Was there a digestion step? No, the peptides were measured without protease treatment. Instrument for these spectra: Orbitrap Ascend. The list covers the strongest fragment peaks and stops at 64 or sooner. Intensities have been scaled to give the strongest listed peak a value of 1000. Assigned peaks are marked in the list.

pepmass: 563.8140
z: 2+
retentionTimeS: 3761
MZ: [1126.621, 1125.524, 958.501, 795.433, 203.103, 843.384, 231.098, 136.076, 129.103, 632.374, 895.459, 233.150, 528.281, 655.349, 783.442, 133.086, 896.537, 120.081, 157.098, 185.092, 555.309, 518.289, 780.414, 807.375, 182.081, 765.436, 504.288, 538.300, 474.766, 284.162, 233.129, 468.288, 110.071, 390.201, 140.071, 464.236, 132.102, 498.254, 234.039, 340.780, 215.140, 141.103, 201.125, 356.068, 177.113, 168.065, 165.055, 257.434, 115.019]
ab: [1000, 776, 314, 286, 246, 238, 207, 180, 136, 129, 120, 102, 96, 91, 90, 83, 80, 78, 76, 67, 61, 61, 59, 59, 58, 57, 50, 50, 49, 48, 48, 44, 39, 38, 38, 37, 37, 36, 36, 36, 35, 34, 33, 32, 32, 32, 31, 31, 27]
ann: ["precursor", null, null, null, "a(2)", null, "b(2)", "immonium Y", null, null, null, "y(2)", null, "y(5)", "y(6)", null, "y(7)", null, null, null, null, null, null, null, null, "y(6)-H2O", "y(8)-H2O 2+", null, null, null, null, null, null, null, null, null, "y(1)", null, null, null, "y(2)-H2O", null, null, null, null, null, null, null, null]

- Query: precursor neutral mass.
  The expression (m/z − 1.00728) × 2 evaluates to 1125.613 Da.

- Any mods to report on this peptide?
  No, there is none to report.

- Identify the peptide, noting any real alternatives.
  TELKYKMTI, probability 99%

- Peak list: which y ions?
  y1, y2, y5, y6 and y7.